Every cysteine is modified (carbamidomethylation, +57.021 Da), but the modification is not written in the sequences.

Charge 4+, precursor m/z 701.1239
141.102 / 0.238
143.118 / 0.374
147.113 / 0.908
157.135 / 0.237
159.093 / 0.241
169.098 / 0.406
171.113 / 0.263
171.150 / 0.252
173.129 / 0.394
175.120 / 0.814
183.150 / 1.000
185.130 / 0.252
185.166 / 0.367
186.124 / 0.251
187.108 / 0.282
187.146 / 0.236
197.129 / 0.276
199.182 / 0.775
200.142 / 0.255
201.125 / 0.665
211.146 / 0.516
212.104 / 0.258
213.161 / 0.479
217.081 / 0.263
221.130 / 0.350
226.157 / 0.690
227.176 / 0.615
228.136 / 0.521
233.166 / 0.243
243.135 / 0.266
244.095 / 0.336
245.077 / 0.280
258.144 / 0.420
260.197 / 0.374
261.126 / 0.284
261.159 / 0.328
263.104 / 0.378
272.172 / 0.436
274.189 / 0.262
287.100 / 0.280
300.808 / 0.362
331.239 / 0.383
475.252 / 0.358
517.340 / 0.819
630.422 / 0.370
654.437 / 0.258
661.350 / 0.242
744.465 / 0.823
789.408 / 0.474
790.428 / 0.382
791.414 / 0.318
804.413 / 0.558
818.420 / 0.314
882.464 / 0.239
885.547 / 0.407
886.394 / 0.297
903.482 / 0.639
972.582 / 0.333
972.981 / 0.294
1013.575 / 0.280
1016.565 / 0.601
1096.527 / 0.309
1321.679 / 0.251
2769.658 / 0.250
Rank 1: PKPLPYLCHSQPYTFDINLSVALK
Conf.: 90%
Lower-ranked matches: none close
Elemental formula: C131H201N31O35S | Monoisotopic mass: 2800.4622 Da | Mass error: +1.5 ppm | Explained intensity: 25% | Bond coverage: 12 of 23 | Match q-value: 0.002 | Protein match: Fumarylacetoacetase (Fah, P25093) | Protein positions: 281-304 | Cleavage: one end was not made by the enzyme
Peak labels:
141.102 / 0.238 n/a
143.118 / 0.374 n/a
147.113 / 0.908 y1
157.135 / 0.237 n/a
159.093 / 0.241 n/a
169.098 / 0.406 n/a
171.113 / 0.263 n/a
171.150 / 0.252 n/a
173.129 / 0.394 n/a
175.120 / 0.814 n/a
183.150 / 1.000 n/a
185.130 / 0.252 n/a
185.166 / 0.367 n/a
186.124 / 0.251 n/a
187.108 / 0.282 n/a
187.146 / 0.236 n/a
197.129 / 0.276 n/a
199.182 / 0.775 n/a
200.142 / 0.255 n/a
201.125 / 0.665 n/a
211.146 / 0.516 n/a
212.104 / 0.258 n/a
213.161 / 0.479 n/a
217.081 / 0.263 n/a
221.130 / 0.350 n/a
226.157 / 0.690 b2
227.176 / 0.615 n/a
228.136 / 0.521 n/a
233.166 / 0.243 n/a
243.135 / 0.266 n/a
244.095 / 0.336 n/a
245.077 / 0.280 n/a
258.144 / 0.420 n/a
260.197 / 0.374 y2
261.126 / 0.284 n/a
261.159 / 0.328 n/a
263.104 / 0.378 n/a
272.172 / 0.436 n/a
274.189 / 0.262 n/a
287.100 / 0.280 n/a
300.808 / 0.362 n/a
331.239 / 0.383 y3
475.252 / 0.358 n/a
517.340 / 0.819 y5
630.422 / 0.370 y6
654.437 / 0.258 n/a
661.350 / 0.242 b11²⁺
744.465 / 0.823 y7
789.408 / 0.474 y20³⁺
790.428 / 0.382 n/a
791.414 / 0.318 b13²⁺
804.413 / 0.558 n/a
818.420 / 0.314 n/a
882.464 / 0.239 n/a
885.547 / 0.407 n/a
886.394 / 0.297 n/a
903.482 / 0.639 n/a
972.582 / 0.333 y9
972.981 / 0.294 b16²⁺
1013.575 / 0.280 n/a
1016.565 / 0.601 n/a
1096.527 / 0.309 n/a
1321.679 / 0.251 b11
2769.658 / 0.250 n/a

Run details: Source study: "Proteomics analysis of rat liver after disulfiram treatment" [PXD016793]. Species of origin: Rattus norvegicus. The sample: strain: Sprague-Dawley; material: liver; treatment: none (standard diet alone); dose: 0 mg/kg body weight; medium: standard diet; time: 12 weeks. Peptides were generated by digestion with trypsin. Mass spectrometer: Q Exactive. Fragmentation method: HCD.